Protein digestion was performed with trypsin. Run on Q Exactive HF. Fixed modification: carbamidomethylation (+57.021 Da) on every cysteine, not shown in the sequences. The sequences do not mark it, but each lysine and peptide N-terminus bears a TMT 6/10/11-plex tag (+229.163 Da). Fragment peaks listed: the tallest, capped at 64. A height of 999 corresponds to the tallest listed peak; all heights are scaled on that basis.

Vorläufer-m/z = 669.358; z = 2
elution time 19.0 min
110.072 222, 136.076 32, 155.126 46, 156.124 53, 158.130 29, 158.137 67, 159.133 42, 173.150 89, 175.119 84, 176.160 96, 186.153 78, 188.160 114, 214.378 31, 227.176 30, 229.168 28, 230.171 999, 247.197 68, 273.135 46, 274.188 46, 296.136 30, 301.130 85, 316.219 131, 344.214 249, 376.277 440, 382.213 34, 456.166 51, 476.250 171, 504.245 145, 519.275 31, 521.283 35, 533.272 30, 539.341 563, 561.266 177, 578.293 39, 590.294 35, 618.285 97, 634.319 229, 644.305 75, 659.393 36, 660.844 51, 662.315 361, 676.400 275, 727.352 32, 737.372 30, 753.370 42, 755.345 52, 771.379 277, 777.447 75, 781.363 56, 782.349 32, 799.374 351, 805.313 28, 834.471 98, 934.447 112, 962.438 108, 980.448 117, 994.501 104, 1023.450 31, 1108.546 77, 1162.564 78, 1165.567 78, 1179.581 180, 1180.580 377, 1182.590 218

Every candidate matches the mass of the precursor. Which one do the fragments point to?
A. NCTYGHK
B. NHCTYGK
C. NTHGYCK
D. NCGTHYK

D

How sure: 0.99
Interpreted peaks:
  110.072 imm H
  136.076 imm Y
  230.171 tag ion
  273.135 int HY-CO
  296.136 int GTH
  301.130 int HY
  316.219 a(1)
  344.214 b(1)
  376.277 y(1)
  456.166 int CGTH
  476.250 a(2)
  504.245 b(2)
  533.272 a(3)
  539.341 y(2)
  561.266 b(3)
  634.319 a(4)
  644.305 b(4)-H2O
  660.844 parent-NH3++
  662.315 b(4)
  676.400 y(3)
  771.379 a(5)
  777.447 y(4)
  781.363 b(5)-H2O
  782.349 b(5)-NH3
  799.374 b(5)
  834.471 y(5)
  934.447 a(6)
  962.438 b(6)
  994.501 y(6)